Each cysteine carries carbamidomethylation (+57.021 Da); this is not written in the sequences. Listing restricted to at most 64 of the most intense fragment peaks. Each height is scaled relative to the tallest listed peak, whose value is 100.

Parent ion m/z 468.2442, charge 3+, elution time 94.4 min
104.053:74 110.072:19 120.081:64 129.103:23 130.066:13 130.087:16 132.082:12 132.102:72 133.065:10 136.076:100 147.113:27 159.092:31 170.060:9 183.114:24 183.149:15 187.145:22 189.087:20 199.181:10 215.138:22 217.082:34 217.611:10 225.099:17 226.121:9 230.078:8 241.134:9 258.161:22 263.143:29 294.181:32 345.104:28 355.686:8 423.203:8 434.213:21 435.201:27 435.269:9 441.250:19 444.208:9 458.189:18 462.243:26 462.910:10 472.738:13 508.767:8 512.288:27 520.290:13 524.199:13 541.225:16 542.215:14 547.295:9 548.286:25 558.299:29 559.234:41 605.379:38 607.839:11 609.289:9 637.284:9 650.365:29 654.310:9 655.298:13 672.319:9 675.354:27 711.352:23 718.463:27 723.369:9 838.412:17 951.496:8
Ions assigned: {"y1 +K": 147.11, "y2 +F": 294.18, "y3 +F": 441.25, "y4 +A": 512.29, "y5 +Y": 675.35, "y6 +Y": 838.41, "y7 +I": 951.50, "y1-H2O": 129.10, "y1-NH3": 130.09, "b4-H2O": 434.21, "b4-NH3": 435.20, "b4-H2O^2+": 217.61, "b5-H2O": 547.30, "b5-NH3": 548.29, "b6-NH3": 711.35, "b6-H2O^2+": 355.69, "b8-H2O^2+": 472.74, "prec-H2O^3+": 462.24, "imm(H)": 110.07, "imm(F)": 120.08, "imm(Y)": 136.08}
Sequences that fit:
1) QVSHIYYAFFK (99%)
Mods: none; Formula: C70H95N15O16; Monoisotopic mass: 1401.7081 Da; Mass error: +1.9 ppm

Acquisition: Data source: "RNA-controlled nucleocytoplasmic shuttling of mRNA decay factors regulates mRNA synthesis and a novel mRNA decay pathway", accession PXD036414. organism=Saccharomyces cerevisiae. Proteins were digested with trypsin. Measured on Q Exactive (HCD).